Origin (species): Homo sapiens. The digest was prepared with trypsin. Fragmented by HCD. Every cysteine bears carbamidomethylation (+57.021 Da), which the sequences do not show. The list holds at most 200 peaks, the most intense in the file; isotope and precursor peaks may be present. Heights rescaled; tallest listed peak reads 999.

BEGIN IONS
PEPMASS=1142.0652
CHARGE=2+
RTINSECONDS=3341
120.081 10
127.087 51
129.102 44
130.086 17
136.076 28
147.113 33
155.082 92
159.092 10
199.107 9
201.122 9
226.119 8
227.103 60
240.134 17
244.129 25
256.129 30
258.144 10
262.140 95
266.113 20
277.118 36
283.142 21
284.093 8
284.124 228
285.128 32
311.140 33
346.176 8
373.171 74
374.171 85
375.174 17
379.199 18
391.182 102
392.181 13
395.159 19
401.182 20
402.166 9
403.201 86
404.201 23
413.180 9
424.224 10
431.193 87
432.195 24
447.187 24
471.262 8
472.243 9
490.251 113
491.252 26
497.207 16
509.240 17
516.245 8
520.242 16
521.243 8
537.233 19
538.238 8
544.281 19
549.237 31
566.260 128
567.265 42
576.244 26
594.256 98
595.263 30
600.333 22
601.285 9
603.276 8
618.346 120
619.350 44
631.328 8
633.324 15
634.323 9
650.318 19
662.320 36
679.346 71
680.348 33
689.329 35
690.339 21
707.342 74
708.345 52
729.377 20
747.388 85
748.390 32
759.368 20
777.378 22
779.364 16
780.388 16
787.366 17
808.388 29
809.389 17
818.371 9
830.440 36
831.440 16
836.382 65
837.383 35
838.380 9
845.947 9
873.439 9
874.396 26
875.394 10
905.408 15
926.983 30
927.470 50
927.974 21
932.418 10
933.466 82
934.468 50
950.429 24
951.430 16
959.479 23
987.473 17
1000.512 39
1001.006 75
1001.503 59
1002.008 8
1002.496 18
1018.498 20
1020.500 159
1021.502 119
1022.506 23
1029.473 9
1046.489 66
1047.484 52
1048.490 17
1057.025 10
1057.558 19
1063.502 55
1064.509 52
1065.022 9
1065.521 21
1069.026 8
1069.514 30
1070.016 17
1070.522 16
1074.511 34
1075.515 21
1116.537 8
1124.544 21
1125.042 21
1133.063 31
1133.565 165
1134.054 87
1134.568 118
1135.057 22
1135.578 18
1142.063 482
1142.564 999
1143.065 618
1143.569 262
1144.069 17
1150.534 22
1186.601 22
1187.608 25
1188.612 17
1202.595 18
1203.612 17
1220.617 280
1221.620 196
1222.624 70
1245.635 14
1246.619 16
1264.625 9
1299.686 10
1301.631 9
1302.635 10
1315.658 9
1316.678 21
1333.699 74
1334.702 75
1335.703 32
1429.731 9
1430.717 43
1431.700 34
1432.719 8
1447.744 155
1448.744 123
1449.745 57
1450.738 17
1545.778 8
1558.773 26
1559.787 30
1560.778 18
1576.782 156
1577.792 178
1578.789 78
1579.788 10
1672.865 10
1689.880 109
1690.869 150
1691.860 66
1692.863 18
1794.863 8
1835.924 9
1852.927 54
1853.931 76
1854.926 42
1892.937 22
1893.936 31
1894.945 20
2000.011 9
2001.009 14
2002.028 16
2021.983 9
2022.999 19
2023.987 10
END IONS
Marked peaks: y1 (147.113) | y2 (262.140) | y3 (391.182) | y4 (490.251) | y5 (618.346) | y6 (747.388) | y7 (933.466) | y8 (1020.500) | y10 (1220.617) | y11 (1333.699) | y12 (1447.744) | y13 (1576.782) | y14 (1689.880) | y15 (1852.927) | y16 (2000.011) | y16²⁺ (1000.512) | b2 (155.082) | b3 (284.124) | b4 (431.193) | b5 (594.256) | b6 (707.342) | b7 (836.382) | b8 (950.429) | b9 (1063.502) | b10 (1150.534) | b16 (1892.937) | b17 (2021.983) | y1-H2O (129.102) | y1-NH3 (130.086) | y2-H2O (244.129) | y3-H2O (373.171) | y4-H2O (472.243) | y5-H2O (600.333) | y6-H2O (729.377) | y10-H2O (1202.595) | y11-NH3 (1316.678) | y12-H2O (1429.731) | y12-NH3 (1430.717) | y13-H2O (1558.773) | y13-NH3²⁺ (780.388) | y15-NH3 (1835.924) | b3-H2O (266.113) | b4-H2O (413.180) | b5-H2O (576.244) | b6-H2O (689.329) | b7-H2O (818.371) | b8-H2O (932.418) | b9-NH3 (1046.489) | a2 (127.087) | a3 (256.129) | a4 (403.201) | a5 (566.260) | a6 (679.346) | a7 (808.388) | precursor-H2O²⁺ (1133.063) | precursor²⁺ (1142.063) | int. PE-CO (199.107) | int. IS (201.122) | int. PE (227.103) | int. EK-H2O (240.134) | int. EK (258.144) | int. EF (277.118) | int. FY-CO (283.142) | int. FY (311.140) | int. PEF (374.171) | int. FYL (424.224) | int. LSWE (516.245) | int. YLEN (520.242) | int. PEFY (537.233) | int. PEFYL (650.318) | int. PEFYLE (779.364) | F immonium (120.081) | Y immonium (136.076) | W immonium (159.092) | b3 iso1 (285.128) | int. PEF iso1 (375.174) | y3 iso1 (392.181) | a4 iso1 (404.201) | b4 iso1 (432.195) | y4 iso1 (491.252) | int. YLEN iso1 (521.243) | int. PEFY iso1 (538.238) | a5 iso1 (567.265) | b5 iso1 (595.263) | y5 iso1 (619.350) | a6 iso1 (680.348) | b6 iso1 (708.345) | y6 iso1 (748.390) | a7 iso1 (809.389) | b7 iso1 (837.383) | b7 iso2 (838.380) | y7 iso1 (934.468) | b8 iso1 (951.430) | y16²⁺ iso1 (1001.006) | y16²⁺ iso2 (1001.503) | y16²⁺ iso3 (1002.008) | y8 iso1 (1021.502) | y8 iso2 (1022.506) | b9-NH3 iso1 (1047.484) | b9-NH3 iso2 (1048.490) | b9 iso1 (1064.509) | b9 iso2 (1065.521) | precursor²⁺ iso1 (1142.564) | precursor²⁺ iso2 (1143.065) | precursor²⁺ iso3 (1143.569) | y10 iso1 (1221.620) | y10 iso2 (1222.624) | y11 iso1 (1334.702) | y11 iso2 (1335.703) | y12 iso1 (1448.744) | y12 iso2 (1449.745) | y12 iso3 (1450.738) | y13-H2O iso1 (1559.787) | y13-H2O iso2 (1560.778) | y13 iso1 (1577.792) | y13 iso2 (1578.789) | y13 iso3 (1579.788) | y15 iso1 (1853.931) | y15 iso2 (1854.926) | b16 iso1 (1893.936) | b16 iso2 (1894.945) | y16 iso1 (2001.009) | y16 iso2 (2002.028) | b17 iso1 (2022.999) | b17 iso2 (2023.987)
Assignment: GPEFYLENISLSWEKVEDK - 99%
Precursor error: +2.3 ppm
Matched intensity: 82%
Bonds covered: 17 of 18
Protein's organism: Homo sapiens
Measured neutral mass: 2282.116 Da